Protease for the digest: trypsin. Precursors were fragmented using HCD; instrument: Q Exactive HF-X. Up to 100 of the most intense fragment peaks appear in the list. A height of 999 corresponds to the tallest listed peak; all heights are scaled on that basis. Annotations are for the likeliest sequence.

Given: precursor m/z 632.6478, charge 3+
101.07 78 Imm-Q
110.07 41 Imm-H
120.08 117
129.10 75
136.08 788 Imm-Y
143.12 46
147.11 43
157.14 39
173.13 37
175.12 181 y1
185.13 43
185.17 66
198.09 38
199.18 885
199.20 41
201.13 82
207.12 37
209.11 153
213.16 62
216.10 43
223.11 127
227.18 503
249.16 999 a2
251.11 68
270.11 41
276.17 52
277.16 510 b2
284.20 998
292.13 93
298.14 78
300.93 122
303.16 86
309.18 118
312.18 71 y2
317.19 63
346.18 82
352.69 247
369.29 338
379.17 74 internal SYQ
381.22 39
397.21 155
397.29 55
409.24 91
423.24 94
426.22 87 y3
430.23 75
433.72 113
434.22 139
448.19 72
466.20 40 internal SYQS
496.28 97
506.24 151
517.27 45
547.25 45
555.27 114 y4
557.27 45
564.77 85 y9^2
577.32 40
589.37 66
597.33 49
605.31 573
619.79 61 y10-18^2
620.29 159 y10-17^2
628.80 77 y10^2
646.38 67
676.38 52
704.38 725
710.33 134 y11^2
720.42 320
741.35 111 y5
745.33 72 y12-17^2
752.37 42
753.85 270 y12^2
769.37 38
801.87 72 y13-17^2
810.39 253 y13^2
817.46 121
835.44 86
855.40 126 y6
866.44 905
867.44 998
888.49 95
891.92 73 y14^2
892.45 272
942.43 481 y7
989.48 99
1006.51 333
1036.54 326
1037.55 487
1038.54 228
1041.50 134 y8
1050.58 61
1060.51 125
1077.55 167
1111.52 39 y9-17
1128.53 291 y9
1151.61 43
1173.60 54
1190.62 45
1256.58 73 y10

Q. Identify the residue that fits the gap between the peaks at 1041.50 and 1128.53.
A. For a gap of 87.03, the match is serine (S), with residue mass 87.03.

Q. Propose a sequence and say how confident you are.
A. IYISYQSVSNWENHR 0.99
Probably co-isolated: IIGLPGDTVSYK [z=2] - 147.11: y1 | 227.18: b2 | 284.20: b3 | 397.21: y3 | 397.29: b4 | 496.28: y4 | 597.33: y5 | 866.44: y8 | 1036.54: y10